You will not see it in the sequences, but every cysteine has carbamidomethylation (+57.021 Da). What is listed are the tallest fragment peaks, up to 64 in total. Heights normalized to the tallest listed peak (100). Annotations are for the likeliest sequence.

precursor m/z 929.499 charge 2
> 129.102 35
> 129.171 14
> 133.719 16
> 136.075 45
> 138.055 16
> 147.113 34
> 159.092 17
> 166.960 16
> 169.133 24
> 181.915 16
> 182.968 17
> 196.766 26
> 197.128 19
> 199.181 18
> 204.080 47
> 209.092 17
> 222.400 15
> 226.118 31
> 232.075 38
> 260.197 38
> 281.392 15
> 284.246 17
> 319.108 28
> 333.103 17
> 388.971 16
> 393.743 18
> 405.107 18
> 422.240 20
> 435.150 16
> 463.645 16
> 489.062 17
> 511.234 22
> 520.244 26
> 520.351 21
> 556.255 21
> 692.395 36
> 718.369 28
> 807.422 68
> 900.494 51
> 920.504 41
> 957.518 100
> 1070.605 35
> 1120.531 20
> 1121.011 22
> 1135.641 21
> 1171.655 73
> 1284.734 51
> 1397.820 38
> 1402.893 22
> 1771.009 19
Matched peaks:
147.113 y1+ +K
260.197 y2+ +L
900.494 y8+
957.518 y9+ +G
1070.605 y10+ +L
1171.655 y11+ +T
1284.734 y12+ +I
1397.820 y13+ +I
129.102 y1-H2O+
556.255 b6-H2O+
920.504 prec-H2O++
Putative peptide: GCGSVIITLGPQGCVVLK, probability 0.90
Chemical formula: C80H140N22O24S2; Bond coverage: 8 of 17; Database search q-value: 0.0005; Protein match: Ribokinase (RBKS, A0A8C4HRY1); Protein's organism: Dicentrarchus labrax; Observed mass: 1856.983 Da; Order not shown by the fragments: G1-V5, P11-V16
Another precursor seems to contribute: CASCDETLIDGDFIIK, 2+, precursor 928.93. Ions: b2+ 232.075, b3+ 319.108, y4+ 520.351, y6+ 692.395, y7+ 807.422

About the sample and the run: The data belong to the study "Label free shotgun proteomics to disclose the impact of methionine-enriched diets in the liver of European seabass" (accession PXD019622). Organism(s): Dicentrarchus labrax. The sample: material: liver; time: 85 days of feeding. Enzyme: trypsin. The measurements were made on Q Exactive.